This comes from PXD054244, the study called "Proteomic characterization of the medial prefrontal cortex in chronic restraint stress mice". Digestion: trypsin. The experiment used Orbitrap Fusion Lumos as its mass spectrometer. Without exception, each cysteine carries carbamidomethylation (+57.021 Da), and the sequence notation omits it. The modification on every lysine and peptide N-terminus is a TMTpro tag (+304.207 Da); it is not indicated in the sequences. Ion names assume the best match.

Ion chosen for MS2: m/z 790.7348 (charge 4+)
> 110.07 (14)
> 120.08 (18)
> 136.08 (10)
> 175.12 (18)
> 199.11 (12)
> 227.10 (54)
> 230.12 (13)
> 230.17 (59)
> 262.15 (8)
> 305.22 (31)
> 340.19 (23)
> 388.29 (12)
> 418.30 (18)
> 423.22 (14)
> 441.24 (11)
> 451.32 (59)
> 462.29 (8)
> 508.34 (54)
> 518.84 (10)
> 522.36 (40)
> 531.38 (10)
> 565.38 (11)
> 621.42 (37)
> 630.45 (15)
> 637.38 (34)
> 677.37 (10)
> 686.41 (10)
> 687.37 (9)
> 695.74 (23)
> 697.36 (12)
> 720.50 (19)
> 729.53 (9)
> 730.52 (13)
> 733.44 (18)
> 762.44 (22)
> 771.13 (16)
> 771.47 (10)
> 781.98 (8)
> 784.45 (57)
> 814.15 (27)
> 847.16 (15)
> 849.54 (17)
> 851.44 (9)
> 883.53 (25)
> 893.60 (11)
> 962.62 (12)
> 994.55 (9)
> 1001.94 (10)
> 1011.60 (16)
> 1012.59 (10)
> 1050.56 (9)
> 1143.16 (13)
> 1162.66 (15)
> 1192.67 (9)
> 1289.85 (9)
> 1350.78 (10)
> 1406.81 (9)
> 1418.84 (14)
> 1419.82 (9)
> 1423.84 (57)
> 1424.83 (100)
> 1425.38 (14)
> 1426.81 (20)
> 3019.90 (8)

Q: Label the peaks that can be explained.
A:
| m/z | ion |
|---|---|
| 451.32 | y1 +K |
| 508.34 | y2 +G |
| 621.42 | y3 +I |
| 720.50 | y4 +V |
| 849.54 | y5 +E |
| 962.62 | y6 +L |
| 462.29 | b3^2+ +KGE |
| 518.84 | b4^2+ +L |
| 762.44 | b8^2+ |
| 695.74 | b10^3+ +KE |
| 733.44 | b11^3+ +L |
| 771.13 | b12^3+ +L |
| 814.15 | b13^3+ +E |
| 847.16 | b14^3+ +V |
| 305.22 | intact tag |

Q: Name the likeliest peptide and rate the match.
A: KGELTQEEKELLEVIGK, probability 0.99

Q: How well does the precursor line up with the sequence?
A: From the calculated m/z, 790.7300, an error of +6.1 ppm follows.

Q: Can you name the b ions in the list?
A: b3, b4, b8, b10, b11, b12, b13 and b14.